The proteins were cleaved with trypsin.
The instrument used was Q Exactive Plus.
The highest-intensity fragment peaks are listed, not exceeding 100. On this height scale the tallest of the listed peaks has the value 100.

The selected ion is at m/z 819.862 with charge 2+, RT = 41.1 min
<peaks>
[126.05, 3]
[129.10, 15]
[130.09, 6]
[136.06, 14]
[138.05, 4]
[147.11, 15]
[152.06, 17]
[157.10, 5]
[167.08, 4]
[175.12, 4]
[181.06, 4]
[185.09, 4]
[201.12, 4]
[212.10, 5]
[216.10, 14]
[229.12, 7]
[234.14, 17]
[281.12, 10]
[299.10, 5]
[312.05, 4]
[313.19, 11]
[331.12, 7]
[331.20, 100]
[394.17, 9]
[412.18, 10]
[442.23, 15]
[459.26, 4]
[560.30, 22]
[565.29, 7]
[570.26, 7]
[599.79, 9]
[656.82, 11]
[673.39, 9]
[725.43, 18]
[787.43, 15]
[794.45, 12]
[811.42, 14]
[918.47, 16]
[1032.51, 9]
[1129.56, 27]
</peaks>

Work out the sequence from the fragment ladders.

For precursor m/z 819.862 and charge 2+: neutral mass 1637.709 Da.

y series, read from the C-terminus, beginning at water plus a proton (19.018):
y1 147.11: +128.09 = K
y2 234.14: +87.03 = S
y3 331.20: +97.06 = P
y4 459.26: +128.06 = Q
y5 560.30: +101.04 = T
y6 673.39: +113.09 = L/I
y7 787.43: +114.04 = N
y8 918.47: +131.04 = M
y9 1032.51: +114.04 = N
y10 1129.56: +97.05 = P
Remainder from the last y ion to MH+: 509.16 = an unassigned stretch

Result: {509.16}PNMNLTQPSK, incomplete where a mass is shown. Read L as L or I.

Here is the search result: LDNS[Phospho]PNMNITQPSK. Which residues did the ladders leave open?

509.16: LDNS[Phospho], 509.152 by calculation
The whole peptide comes to 1637.712 Da, against 1637.709 measured.

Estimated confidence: 99%
Ion assignments:
147.11: y1+
234.14: y2+
331.20: y3+
459.26: y4+
560.30: y5+
673.39: y6+
787.43: y7+
918.47: y8+
1032.51: y9+
1129.56: y10+
565.29: y10++
229.12: b2+
129.10: y1-H2O+
130.09: y1-NH3+
313.19: y3-H2O+
442.23: y4-NH3+
599.79: y11-H3PO4++
656.82: y12-H3PO4++
412.18: b4-H3PO4+
201.12: a2+
157.10: int(PS-CO)
167.08: int(PS-H2O)
185.09: int(PS)
212.10: int(PN)